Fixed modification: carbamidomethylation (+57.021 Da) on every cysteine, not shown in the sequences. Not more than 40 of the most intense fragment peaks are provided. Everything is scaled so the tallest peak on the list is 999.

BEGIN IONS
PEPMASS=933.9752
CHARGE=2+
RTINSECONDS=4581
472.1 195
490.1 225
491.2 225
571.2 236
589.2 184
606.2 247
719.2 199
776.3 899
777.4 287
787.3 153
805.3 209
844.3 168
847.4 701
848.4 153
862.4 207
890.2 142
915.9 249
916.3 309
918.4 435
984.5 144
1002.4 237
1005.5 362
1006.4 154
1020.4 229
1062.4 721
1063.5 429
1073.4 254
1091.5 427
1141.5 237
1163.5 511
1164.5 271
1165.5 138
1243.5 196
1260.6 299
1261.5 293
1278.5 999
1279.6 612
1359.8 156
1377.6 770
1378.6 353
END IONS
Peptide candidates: {"AGFTLVDTGSAAGLDGSISK": 0.99}
Modified residues: none
Calculated monoisotopic mass: 1865.9371 Da
Matched intensity: 85%
Cleavages seen: 11 of 19
Measured neutral mass: 1865.936 Da
Peaks accounted for: 1278.5 is y14 | 776.3 is y8 | 1377.6 is y15 | 1062.4 is y12 | 847.4 is y9 | 1279.6 is y14+i | 1163.5 is y13 | 918.4 is y10 | 1063.5 is y12+i | 1091.5 is b12 | 1005.5 is y11 | 1378.6 is y15+i | 1260.6 is y14-H2O | 1164.5 is y13+i | 1073.4 is b12-H2O | 606.2 is y6 | 1002.4 is b11-H2O | 571.2 is b6-H2O | 1020.4 is b11 | 490.1 is b5 | 491.2 is y5 | 805.3 is b8 | 862.4 is b9 | 719.2 is y7 | 1243.5 is b14-H2O | 472.1 is b5-H2O | 589.2 is b6 | 844.3 is b9-H2O | 1006.4 is y11+i | 848.4 is y9+i | 787.3 is b8-H2O

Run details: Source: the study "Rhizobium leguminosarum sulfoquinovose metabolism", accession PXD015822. The specimen is from Rhizobium cf. leguminosarum. Sample conditions: material: whole cell lysate; treatment: sulfoquinovose. The protein sample was treated with trypsin for digestion. The spectra come from LTQ Orbitrap Elite, and fragmentation was by CID. Fragment tolerance: 0.5 m/z.